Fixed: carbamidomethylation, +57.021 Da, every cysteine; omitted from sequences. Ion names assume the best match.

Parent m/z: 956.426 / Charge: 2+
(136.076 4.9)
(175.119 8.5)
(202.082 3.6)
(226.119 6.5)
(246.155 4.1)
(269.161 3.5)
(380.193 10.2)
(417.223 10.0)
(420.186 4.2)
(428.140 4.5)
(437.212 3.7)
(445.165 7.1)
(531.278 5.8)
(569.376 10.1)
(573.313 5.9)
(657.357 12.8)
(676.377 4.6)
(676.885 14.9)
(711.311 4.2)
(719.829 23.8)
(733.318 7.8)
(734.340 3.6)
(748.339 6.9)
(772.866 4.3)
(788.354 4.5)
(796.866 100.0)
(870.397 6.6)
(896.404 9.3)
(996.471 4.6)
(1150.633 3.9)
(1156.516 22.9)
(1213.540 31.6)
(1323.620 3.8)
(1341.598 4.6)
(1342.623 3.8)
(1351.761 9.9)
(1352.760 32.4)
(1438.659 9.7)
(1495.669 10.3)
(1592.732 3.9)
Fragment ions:
175.119	y1+ +R
417.223	y4+ +GAN
573.313	y6+ +GV
896.404	y8+ +YC
1156.516	y10+ +PY
1213.540	y11+ +G
1341.598	y12+ +Q
1438.659	y13+ +P
719.829	y13++
1495.669	y14+ +G
748.339	y14++
1592.732	y15+ +P
796.866	y15++
870.397	y16++ +F
711.311	y13-NH3++
788.354	y15-NH3++
226.119	int. PQ
380.193	int. PGPQ
437.212	int. PGPQG
136.076	imm(Y)
Likeliest peptide: N[Deamidated]GFPGPQGPYYCGVGANR - 95%
Mods: deamidation on N1
Elemental formula: C84H118N24O26S
Share of listed intensity explained: 66%
Cleavages seen: 11 of 17
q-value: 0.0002
Protein match: Glutamine synthetase (A0A7M7T9S9)
Organism: Nasonia vitripennis
Residues the ladder does not order: N1-G2, P9-Y10, Y11-C12, G13-V14, G15-N17

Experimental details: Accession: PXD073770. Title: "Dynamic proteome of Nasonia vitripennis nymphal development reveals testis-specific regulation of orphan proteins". Material from Nasonia vitripennis was analysed. Peptides were generated by digestion with trypsin. Instrument used: Q Exactive HF.